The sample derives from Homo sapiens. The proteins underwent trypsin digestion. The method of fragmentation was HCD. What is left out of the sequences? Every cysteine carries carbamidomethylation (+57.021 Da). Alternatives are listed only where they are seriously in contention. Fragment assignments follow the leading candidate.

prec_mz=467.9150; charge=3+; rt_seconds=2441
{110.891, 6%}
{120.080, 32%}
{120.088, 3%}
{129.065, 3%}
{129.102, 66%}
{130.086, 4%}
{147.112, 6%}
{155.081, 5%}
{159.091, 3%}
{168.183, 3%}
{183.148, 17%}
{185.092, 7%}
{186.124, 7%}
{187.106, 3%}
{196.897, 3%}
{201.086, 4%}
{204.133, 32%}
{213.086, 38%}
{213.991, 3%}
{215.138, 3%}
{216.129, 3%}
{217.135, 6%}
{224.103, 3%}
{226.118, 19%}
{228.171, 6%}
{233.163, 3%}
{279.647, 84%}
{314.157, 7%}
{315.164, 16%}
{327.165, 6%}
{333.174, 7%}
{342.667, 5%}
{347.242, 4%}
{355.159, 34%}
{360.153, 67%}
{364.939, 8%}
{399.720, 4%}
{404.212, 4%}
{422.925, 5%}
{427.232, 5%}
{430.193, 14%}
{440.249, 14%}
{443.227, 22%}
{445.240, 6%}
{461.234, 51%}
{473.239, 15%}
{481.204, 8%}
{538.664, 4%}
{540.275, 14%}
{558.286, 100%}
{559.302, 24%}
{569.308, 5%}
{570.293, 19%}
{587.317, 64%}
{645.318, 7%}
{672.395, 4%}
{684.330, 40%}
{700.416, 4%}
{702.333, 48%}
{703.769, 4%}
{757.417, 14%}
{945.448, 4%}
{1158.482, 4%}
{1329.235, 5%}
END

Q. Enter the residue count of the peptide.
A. It has 14 residues.

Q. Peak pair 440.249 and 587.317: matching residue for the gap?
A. The step is 147.068; phenylalanine (F) has residue mass 147.068 and matches it.

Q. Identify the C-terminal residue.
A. K (lysine).

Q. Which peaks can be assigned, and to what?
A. y1 +K at 147.112; y2 +G at 204.133; y3 +E at 333.174; y4 +A at 404.212; y5 +G at 461.234; y6 +P at 558.286; y6^2+ at 279.647; y7 +S at 645.318; y8 +G at 702.333; b2 +KV at 228.171; b4 +PD at 440.249; b5 +F at 587.317; b7 +LG at 757.417; y1-H2O at 129.102; y1-NH3 at 130.086; y2-H2O at 186.124; y2-NH3 at 187.106; y3-H2O at 315.164; y5-H2O at 443.227; y6-H2O at 540.275; y7-H2O^2+ at 314.157; y8-H2O at 684.330; y8-H2O^2+ at 342.667; y10-NH3^2+ at 473.239; b5-H2O at 569.308; b5-NH3 at 570.293; int(GA) at 129.065; int(PG) at 155.081; int(SP) at 185.092; int(AE) at 201.086; int(PD) at 213.086; int(PGA) at 226.118; int(PGAE) at 355.159; int(PDF) at 360.153; Imm-F at 120.080

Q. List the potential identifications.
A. KVPDFLGSPGAEGK
How sure: 99%